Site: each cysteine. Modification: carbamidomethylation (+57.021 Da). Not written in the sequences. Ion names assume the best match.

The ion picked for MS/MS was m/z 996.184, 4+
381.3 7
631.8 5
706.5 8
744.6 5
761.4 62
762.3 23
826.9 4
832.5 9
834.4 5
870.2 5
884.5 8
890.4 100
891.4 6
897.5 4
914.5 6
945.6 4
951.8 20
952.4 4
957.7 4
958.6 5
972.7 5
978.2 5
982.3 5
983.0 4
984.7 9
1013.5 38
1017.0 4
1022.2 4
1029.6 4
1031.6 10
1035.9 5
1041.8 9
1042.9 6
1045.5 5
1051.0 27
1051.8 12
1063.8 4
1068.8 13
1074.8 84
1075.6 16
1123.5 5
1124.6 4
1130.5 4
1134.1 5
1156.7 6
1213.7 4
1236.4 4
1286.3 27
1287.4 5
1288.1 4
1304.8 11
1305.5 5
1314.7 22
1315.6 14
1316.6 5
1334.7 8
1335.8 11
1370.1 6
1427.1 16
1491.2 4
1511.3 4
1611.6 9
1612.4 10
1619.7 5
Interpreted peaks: y20 2+ = 1074.8 | y8 = 761.4 | b9-H2O = 1013.5 | y25 2+ = 1286.3 | y8 isotope = 762.3 | b11 = 1314.7 | b25 2+ = 1427.1 | b11 isotope = 1315.6 | b23 2+ = 1304.8 | b9 = 1031.6 | y11-H2O = 984.7 | b29 2+ = 1611.6 | y9 = 832.5 | y26 2+ = 1334.7 | b12 2+ = 706.5 | y8 2+ = 381.3 | b24 2+ = 1370.1 | b18-H2O 2+ = 958.6 | y10 = 945.6 | y12 = 1130.5
Peptide call: FHDLVSNSMPWPPGTAPVSCEEMMLQGLAPGTCGGGR with a calcium ion in place of two protons (+37.947 Da); the site is not settled (confidence 0.40) or other (confidence 0.60)

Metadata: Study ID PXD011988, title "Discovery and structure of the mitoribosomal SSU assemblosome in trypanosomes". The sample derives from Trypanosoma brucei brucei TREU927. Affinity-purified small subunit assembly intermediate of the Trypanosoma brucei mitochondrial ribosome was analysed by LC-MS/MS to inventory mitoribosomal proteins and maturation factors. The inventory supported a cryo-EM structure. No comparison groups are designed. Sample details: strain: TREU927; material: affinity-purified mitoribosomal small subunit assembly intermediate. The proteins underwent trypsin digestion. Mass spectrometer: LTQ Orbitrap Elite. Fragments were measured at unit resolution, so match them within 0.5 m/z.